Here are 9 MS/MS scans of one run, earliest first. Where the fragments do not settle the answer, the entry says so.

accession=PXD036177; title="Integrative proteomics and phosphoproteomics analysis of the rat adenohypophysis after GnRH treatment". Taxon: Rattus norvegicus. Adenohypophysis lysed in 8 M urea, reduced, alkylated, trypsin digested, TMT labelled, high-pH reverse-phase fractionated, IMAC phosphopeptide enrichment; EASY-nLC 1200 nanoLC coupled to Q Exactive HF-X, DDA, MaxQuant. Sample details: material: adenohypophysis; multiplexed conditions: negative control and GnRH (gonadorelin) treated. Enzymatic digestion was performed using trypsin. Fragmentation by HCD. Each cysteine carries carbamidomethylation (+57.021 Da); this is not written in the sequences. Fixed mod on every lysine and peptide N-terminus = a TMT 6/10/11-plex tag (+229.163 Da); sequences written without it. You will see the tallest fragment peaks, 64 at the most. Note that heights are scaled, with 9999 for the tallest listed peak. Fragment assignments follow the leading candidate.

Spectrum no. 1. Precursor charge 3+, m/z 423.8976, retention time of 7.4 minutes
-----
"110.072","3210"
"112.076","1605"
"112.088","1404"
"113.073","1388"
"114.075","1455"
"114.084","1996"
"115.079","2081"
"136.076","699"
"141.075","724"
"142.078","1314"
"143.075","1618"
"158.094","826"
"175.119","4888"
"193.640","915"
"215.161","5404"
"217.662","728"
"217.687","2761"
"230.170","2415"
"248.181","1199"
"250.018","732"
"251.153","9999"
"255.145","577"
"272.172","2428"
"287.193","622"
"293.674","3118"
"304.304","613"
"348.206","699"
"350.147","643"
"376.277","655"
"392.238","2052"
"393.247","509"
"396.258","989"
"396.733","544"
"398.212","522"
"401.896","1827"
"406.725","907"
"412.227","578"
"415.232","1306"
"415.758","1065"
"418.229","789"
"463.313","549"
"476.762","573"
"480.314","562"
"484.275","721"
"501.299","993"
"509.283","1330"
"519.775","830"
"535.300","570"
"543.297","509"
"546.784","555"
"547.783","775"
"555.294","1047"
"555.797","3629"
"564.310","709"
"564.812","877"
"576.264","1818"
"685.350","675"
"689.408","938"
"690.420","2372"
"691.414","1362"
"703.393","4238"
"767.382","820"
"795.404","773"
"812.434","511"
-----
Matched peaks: 175.119 y(1) +R | 767.382 y(7) | 193.640 b(1)^2+ +R | 501.299 b(2) +D | 251.153 b(2)^2+ | 348.206 b(4)^2+ +PP | 396.733 b(5)^2+ +P | 158.094 y(1)-NH3 | 484.275 b(2)-NH3 | 112.088 R-NH3 immonium | 230.170 whole tag
Best match: RDPPPP[Oxidation]GMR as its M+2 isotope (65%) or RDPPPPGM[Oxidation]R as its M+2 isotope (25%)
Too few site-determining ions to place the modification firmly.
Neutral mass: 1268.671 Da (M+2 peak)

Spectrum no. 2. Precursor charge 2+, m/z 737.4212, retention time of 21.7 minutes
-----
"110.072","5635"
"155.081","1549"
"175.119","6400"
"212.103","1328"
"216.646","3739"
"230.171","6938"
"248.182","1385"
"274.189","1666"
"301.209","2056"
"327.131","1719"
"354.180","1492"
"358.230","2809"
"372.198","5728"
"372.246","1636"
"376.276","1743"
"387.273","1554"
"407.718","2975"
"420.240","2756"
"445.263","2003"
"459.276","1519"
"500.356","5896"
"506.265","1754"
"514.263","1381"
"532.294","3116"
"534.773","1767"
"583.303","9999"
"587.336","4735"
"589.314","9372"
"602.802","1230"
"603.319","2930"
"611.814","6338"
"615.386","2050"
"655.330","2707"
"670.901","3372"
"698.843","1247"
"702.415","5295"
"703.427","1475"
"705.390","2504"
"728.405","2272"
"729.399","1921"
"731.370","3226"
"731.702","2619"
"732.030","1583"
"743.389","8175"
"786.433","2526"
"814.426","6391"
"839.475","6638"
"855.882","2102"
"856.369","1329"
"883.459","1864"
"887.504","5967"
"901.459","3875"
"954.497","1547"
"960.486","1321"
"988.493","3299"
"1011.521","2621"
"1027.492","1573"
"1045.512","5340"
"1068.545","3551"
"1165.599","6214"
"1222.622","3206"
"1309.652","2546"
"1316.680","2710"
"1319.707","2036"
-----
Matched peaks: 887.504 y(6) | 301.209 b(1) +A | 372.246 b(2) +A | 459.276 b(3) +S | 587.336 b(4) +Q | 670.901 b(9)^2+ | 230.171 whole tag
Best match: AASQPGELKD (65%)
Neutral mass: 1472.828 Da

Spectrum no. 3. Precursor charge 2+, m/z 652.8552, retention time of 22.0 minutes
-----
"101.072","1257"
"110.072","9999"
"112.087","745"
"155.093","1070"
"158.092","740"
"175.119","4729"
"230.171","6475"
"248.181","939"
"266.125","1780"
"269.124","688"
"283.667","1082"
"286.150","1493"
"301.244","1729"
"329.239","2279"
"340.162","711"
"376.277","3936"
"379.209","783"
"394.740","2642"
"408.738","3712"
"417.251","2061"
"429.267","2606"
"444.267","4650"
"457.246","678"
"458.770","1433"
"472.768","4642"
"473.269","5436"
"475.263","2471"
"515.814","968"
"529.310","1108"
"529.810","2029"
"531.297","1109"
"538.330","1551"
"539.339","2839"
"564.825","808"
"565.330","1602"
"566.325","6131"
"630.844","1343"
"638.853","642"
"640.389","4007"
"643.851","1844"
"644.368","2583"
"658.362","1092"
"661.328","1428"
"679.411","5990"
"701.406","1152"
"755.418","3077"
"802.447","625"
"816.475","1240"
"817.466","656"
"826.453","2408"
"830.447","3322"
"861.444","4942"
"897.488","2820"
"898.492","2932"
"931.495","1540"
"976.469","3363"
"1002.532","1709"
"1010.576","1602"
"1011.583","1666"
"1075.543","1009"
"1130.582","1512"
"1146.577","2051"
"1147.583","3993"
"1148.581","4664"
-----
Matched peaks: 175.119 y(1) +R | 475.263 y(4) +TAQ | 661.328 y(6) +GE | 861.444 y(8) +SL | 976.469 y(9) +N[Deamidated] | 329.239 b(1) +V | 444.267 b(2) +N[Deamidated] | 531.297 b(3) +S | 701.406 b(5) +LG | 830.447 b(6) +E | 931.495 b(7) +T | 1002.532 b(8) +A | 1130.582 b(9) +Q | 158.092 y(1)-NH3 | 286.150 y(2)-NH3 | 301.244 a(1) | 802.447 a(6) | 643.851 prec-H2O^2+ | 101.072 Q immonium | 112.087 R-NH3 immonium | 230.171 whole tag
Best match: VN[Deamidated]SLGETAQR (99%)
Calculated monoisotopic mass: 1303.6935 Da | Neutral mass: 1303.696 Da

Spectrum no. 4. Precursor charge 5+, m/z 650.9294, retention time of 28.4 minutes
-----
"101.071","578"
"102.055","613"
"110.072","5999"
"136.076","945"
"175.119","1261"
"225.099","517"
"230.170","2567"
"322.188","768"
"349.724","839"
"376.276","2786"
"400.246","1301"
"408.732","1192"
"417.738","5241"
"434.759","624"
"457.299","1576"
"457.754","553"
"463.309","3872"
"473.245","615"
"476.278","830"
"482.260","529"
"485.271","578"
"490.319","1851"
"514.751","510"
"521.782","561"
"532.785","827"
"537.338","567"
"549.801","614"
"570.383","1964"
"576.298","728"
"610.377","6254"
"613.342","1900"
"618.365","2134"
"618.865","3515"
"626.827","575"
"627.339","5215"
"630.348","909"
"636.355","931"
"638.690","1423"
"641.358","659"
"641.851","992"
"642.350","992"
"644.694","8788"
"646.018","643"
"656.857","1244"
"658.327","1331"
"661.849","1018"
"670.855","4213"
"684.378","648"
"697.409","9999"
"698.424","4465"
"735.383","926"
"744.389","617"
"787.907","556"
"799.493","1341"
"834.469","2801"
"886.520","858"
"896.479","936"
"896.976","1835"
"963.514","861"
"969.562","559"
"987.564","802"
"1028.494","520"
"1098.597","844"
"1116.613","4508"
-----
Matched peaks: 376.276 y(1) +K | 490.319 y(2) +N | 457.754 b(6)^2+ | 521.782 b(7)^2+ +Q | 658.327 b(10)^2+ +SAD | 896.479 b(6)-H2O | 101.071 Q immonium | 102.055 E immonium | 110.072 H immonium | 136.076 Y immonium | 230.170 whole tag
Best match: AIAHYEQSADYYKGEESN[Deamidated]SSANK (40%) or AIAHYEQSADYYKGEESNSSANK as its M+1 isotope (5%)
Either deamidation, or the instrument picked a heavier isotope.
Neutral mass: 3249.611 Da

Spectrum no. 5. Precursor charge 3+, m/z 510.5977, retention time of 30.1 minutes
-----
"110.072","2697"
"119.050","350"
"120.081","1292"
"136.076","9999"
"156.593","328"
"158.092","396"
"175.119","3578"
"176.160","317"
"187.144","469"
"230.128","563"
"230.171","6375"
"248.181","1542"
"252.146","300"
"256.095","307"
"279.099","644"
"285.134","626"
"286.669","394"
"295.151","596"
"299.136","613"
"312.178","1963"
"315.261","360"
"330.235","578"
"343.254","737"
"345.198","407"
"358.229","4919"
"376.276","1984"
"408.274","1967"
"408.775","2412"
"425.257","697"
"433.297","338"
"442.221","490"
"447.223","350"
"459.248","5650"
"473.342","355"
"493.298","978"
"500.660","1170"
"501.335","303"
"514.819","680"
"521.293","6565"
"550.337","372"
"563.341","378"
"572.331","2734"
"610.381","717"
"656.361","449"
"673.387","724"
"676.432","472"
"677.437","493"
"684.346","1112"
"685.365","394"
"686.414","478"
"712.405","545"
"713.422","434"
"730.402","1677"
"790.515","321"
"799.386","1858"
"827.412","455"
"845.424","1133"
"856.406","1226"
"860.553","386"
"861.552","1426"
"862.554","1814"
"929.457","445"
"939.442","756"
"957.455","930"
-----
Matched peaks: 175.119 y(1) +R | 312.178 y(2) +H | 156.593 y(2)^2+ | 459.248 y(3) +F | 230.128 y(3)^2+ | 572.331 y(4) +I | 286.669 y(4)^2+ | 730.402 y(6) +GT | 845.424 y(7) +D | 358.229 b(1) +Q | 521.293 b(2) +Y | 799.386 b(4) +YD | 856.406 b(5) +G | 957.455 b(6) +T | 158.092 y(1)-NH3 | 295.151 y(2)-NH3 | 442.221 y(3)-NH3 | 827.412 y(7)-H2O | 939.442 b(6)-H2O | 330.235 a(1) | 493.298 a(2) | 656.361 a(3) | 929.457 a(6) | 279.099 YD internal | 285.134 FH internal | 110.072 H immonium | 120.081 F immonium | 136.076 Y immonium | 230.171 whole tag
Best match: QYYDGTIFHR as its M+1 isotope (99%)
Calculated monoisotopic mass: 1527.7673 Da | Neutral mass: 1528.771 Da (M+1 peak)

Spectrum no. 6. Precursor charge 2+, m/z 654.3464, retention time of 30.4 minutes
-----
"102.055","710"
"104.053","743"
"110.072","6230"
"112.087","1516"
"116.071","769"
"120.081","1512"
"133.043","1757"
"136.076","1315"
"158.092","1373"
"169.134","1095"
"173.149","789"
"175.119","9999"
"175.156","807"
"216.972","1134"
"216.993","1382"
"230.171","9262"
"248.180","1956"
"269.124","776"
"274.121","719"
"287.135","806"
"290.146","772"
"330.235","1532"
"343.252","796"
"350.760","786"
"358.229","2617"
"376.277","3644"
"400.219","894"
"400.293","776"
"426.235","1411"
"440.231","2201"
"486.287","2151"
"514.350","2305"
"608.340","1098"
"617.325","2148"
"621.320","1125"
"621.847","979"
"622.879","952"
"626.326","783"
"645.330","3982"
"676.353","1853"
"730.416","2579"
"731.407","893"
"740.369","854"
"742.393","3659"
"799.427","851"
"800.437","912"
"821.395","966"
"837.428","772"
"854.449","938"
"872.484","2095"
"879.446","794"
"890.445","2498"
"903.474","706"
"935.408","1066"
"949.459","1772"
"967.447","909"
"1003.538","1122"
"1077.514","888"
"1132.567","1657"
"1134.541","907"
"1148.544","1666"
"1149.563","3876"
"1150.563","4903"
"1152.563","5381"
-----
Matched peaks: 175.119 y(1) +R | 821.395 y(6) | 949.459 y(7) +Q | 358.229 b(1) +Q | 486.287 b(2) +Q | 617.325 b(3) +M | 730.416 b(4) +L | 890.445 b(5) +C | 1003.538 b(6) +L | 1132.567 b(7) +E | 158.092 y(1)-NH3 | 287.135 y(2)-NH3 | 400.219 y(3)-NH3 | 330.235 a(1) | 645.330 prec-NH3^2+ | 102.055 E immonium | 104.053 M immonium | 112.087 R-NH3 immonium | 133.043 C(cam) immonium | 230.171 whole tag
Best match: QQMLCLER as its M+1 isotope (99%)
Calculated monoisotopic mass: 1305.6736 Da | Neutral mass: 1306.678 Da (M+1 peak)

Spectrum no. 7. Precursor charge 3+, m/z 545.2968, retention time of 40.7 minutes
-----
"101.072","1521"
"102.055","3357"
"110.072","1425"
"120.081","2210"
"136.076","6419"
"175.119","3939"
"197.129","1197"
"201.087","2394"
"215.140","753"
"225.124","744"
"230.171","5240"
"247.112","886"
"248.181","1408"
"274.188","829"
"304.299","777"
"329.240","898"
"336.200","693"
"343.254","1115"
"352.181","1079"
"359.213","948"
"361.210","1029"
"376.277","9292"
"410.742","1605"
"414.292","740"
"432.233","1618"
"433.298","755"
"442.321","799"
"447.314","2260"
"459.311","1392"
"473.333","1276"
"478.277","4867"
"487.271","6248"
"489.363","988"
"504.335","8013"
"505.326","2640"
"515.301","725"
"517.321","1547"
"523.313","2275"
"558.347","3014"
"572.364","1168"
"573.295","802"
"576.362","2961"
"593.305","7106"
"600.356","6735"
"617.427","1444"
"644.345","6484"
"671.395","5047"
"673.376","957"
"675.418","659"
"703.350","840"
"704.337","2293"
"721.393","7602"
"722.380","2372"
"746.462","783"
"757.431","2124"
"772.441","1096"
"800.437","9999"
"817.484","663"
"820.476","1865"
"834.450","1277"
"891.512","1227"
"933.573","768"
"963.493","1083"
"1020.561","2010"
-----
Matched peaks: 175.119 y(1) +R | 274.188 y(2) +V | 478.277 y(4) +GF | 593.305 y(5) +N[Deamidated] | 834.450 y(7) +LQ | 963.493 y(8) +E | 359.213 b(1) +E | 487.271 b(2) +Q | 600.356 b(3) +L | 671.395 b(4) +A | 800.437 b(5) +E | 704.337 y(6)-NH3 | 572.364 a(3) | 772.441 a(5) | 101.072 Q immonium | 102.055 E immonium | 120.081 F immonium | 230.171 whole tag
Best match: EQLAELQN[Deamidated]GFVR (99%)
Calculated monoisotopic mass: 1632.8674 Da | Neutral mass: 1632.869 Da

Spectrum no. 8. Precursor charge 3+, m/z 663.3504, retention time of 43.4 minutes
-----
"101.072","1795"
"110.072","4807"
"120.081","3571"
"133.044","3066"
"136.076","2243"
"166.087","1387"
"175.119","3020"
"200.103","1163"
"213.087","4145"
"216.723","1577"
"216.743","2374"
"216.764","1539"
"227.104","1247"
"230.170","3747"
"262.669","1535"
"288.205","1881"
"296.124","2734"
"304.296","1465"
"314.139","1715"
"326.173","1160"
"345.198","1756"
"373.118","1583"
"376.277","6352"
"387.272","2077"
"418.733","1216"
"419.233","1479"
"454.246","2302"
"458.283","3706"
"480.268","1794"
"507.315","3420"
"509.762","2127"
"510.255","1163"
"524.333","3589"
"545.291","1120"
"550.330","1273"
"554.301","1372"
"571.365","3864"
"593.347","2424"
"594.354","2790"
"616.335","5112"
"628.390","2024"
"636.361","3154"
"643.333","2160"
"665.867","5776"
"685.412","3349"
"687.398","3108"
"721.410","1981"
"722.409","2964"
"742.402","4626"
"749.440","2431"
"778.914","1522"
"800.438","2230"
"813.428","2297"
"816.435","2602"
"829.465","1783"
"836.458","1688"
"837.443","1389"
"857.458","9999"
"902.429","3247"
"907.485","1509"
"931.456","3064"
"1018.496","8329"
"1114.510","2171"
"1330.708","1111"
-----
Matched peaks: 175.119 y(1) +R | 288.205 y(2) +I | 387.272 y(3) +V | 524.333 y(4) +H | 262.669 y(4)^2+ | 687.398 y(5) +Y | 816.435 y(6) +E | 931.456 y(7) +D | 1018.496 y(8) +S | 345.198 b(1) +D | 458.283 b(2) +I | 571.365 b(3) +L | 628.390 b(4) +G | 685.412 b(5) +G | 800.438 b(6) +N[Deamidated] | 857.458 b(7) +G | 813.428 y(15)-H2O^2+ | 829.465 a(7) | 110.072 H immonium | 136.076 Y immonium | 230.170 whole tag
Best match: DILGGN[Deamidated]GISDEYHVIR (99%)
Calculated monoisotopic mass: 1987.0214 Da | Neutral mass: 1987.029 Da

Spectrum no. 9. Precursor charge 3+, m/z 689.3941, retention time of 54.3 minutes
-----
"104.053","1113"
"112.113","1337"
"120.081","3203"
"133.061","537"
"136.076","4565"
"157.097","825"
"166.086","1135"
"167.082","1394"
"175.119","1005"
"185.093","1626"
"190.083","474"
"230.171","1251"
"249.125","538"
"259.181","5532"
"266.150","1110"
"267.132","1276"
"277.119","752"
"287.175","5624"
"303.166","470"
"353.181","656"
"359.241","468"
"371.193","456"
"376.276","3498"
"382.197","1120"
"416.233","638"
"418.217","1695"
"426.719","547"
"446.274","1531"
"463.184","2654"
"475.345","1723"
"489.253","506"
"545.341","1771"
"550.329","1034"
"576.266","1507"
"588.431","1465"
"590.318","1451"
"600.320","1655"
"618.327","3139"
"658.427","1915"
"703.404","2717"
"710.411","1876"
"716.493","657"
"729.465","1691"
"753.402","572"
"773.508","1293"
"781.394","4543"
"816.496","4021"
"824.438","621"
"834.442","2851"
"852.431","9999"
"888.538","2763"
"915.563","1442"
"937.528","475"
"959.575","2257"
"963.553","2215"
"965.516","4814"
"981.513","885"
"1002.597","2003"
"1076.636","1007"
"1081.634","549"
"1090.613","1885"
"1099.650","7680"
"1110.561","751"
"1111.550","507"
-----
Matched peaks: 175.119 y(1) +R | 359.241 y(3) +AL | 446.274 y(4) +S | 545.341 y(5) +V | 658.427 y(6) +L | 729.465 y(7) +A | 816.496 y(8) +S | 915.563 y(9) +V | 1002.597 y(10) +S | 1099.650 y(11) +P | 550.329 y(11)^2+ | 416.233 b(2) +AD | 618.327 b(4) +TT | 781.394 b(5) +Y | 852.431 b(6) +A | 965.516 b(7) +L | 1081.634 y(11)-H2O | 600.320 b(4)-H2O | 753.402 a(5) | 824.438 a(6) | 157.097 PS-CO internal | 167.082 PS-H2O internal | 185.093 PS internal | 371.193 PSVS internal | 136.076 Y immonium | 230.171 whole tag
Best match: ADTTYALPSVSALVSALR as its M+2 isotope (99%)
Calculated monoisotopic mass: 2063.1466 Da | Neutral mass: 2065.160 Da (M+2 peak)